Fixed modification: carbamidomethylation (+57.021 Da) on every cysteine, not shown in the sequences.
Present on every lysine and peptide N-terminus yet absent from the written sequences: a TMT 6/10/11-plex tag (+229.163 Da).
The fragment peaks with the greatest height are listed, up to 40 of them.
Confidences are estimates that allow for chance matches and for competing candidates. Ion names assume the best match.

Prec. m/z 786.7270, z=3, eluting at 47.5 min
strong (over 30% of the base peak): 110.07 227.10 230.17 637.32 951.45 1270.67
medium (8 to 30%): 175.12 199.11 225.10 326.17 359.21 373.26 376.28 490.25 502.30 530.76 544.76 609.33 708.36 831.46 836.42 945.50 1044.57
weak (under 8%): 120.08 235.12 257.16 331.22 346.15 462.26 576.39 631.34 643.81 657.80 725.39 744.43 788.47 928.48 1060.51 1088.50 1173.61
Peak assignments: 110.07 imm H | 120.08 imm F | 175.12 y1 | 199.11 internal PE-CO | 227.10 internal PE | 230.17 whole tag | 235.12 internal HP | 257.16 y2-NH3 | 326.17 internal PEV | 331.22 a1 | 359.21 b1 | 373.26 y3 | 462.26 a2 | 490.25 b2 | 502.30 y4 | 544.76 b7^2+ | 609.33 a3 | 631.34 y5 | 637.32 b3 | 657.80 b9^2+ | 708.36 b4 | 744.43 y6 | 831.46 y7 | 836.42 b5 | 928.48 y8-NH3 | 945.50 y8 | 951.45 b6 | 1044.57 y9 | 1060.51 a7 | 1088.50 b7 | 1173.61 y10 | 1270.67 y11
First choice: EMFAQDHPEVNSLEEVVR - confident, 99%
Molecular formula: C99[13C]4H161N26[15N]O34S
Monoisotopic mass: 2357.1525 Da
Error: +2.8 ppm
Explained intensity: 92%
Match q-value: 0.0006
Protein match: NADP-dependent malic enzyme, mitochondrial (Me3, Q8BMF3)
Protein positions: 387-404
Organism: Mus musculus
Neutral mass: 2357.159 Da

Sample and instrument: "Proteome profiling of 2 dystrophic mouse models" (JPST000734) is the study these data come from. The origin of the sample is Mus musculus. Protein digestion was performed with trypsin. Precursors were fragmented using HCD; instrument: Q Exactive.